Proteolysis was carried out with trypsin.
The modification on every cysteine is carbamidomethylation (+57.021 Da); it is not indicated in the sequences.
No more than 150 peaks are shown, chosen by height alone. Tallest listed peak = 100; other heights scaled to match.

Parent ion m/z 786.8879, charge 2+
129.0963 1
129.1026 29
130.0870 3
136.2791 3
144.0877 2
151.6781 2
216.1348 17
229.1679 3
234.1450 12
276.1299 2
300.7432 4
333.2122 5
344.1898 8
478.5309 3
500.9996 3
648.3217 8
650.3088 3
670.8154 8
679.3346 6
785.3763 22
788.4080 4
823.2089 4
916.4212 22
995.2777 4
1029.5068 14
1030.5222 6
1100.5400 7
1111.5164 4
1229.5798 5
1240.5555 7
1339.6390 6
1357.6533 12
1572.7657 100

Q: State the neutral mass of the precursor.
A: The neutral mass is 1571.761 Da, from (m/z − 1.00728) × 2.

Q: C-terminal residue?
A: K, lysine.

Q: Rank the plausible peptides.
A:
* SKQEALMHADEVSK (confidence 99%)

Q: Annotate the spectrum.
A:
* 129.10 = y1-H2O
* 130.09 = y1-NH3
* 216.13 = b2
* 234.15 = y2
* 333.21 = y3
* 344.19 = b3
* 648.32 = y6
* 670.82 = y12-NH3 2+
* 679.33 = y12 2+
* 916.42 = y8
* 1029.51 = y9
* 1100.54 = y10
* 1111.52 = b10
* 1229.58 = y11
* 1240.56 = b11
* 1339.64 = b12
* 1357.65 = y12
* 1572.77 = parent

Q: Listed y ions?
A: y2, y3, y6, y8, y9, y10, y11 and y12.

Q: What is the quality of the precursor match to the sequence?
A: We calculate m/z 786.8880, so the error is -0.1 ppm.